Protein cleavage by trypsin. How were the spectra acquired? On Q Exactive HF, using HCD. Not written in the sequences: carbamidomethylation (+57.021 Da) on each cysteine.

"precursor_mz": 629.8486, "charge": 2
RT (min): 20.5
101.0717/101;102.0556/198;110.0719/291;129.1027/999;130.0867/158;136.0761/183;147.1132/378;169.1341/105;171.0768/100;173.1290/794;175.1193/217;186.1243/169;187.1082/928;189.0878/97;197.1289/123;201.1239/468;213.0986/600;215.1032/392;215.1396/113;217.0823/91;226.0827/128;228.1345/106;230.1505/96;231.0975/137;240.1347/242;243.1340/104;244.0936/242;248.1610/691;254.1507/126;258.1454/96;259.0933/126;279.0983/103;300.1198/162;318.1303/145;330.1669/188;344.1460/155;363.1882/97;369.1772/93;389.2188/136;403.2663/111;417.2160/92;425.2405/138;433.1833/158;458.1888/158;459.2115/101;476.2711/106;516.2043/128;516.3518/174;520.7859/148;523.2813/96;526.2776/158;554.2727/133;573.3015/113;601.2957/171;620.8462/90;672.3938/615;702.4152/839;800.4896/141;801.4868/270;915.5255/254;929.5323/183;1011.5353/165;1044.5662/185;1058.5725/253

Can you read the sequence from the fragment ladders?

Precursor: m/z 629.8486; charge: 2+; neutral mass: 1257.683 Da.

y series (read from the C-terminus; start 19.018, water plus a proton):
y1 147.1132: +128.0954 = K
y2 248.1610: +101.0478 = T
y3 363.1882: +115.0272 = D
y4 476.2711: +113.0829 = L/I
y6 672.3938: +196.1227 = possibly P + V (order not shown)
y7 800.4896: +128.0958 = K
y8 929.5323: +129.0427 = E
y9 1058.5725: +129.0402 = E
From the final y ion to the whole peptide (MH+): 200.12 = possibly L/I + S, or T + V (order not shown)

The b ladder begins at 1.007 (a proton) and is read from the N-terminus:
b2 201.1239: +200.1166 = possibly L/I + S, or T + V (order not shown)
b3 330.1669: +129.0430 = E
b4 459.2115: +129.0446 = E
b? 1011.5353: +552.3238 = a stretch of undetermined residues
How far from the last b ion to MH+ minus water? 229.14 = possibly K + T (order not shown)

Result: [200.1166 Da]EEK[196.1227 Da]LDTK, incomplete where a mass is shown. L stands for leucine or isoleucine, which have the same mass.

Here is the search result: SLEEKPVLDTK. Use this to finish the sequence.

The gap of 200.1166 is SL, calculated 200.116.
The gap of 196.1227 is PV, calculated 196.121.
Calculated mass 1257.682 Da; observed 1257.683 Da.

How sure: 99%
Interpreted peaks: immonium E at 102.0556, y1-H2O at 129.1027, y1-NH3 at 130.0867, y1 at 147.1132, a2 at 173.1290, b2 at 201.1239, y2-H2O at 230.1505, y2 at 248.1610, b3 at 330.1669, y3 at 363.1882, PVLD internal at 425.2405, b4 at 459.2115, y4 at 476.2711, y9-H2O++ at 520.7859, precursor-H2O++ at 620.8462, y6 at 672.3938, y7 at 800.4896, y8 at 929.5323, b9 at 1011.5353, y9 at 1058.5725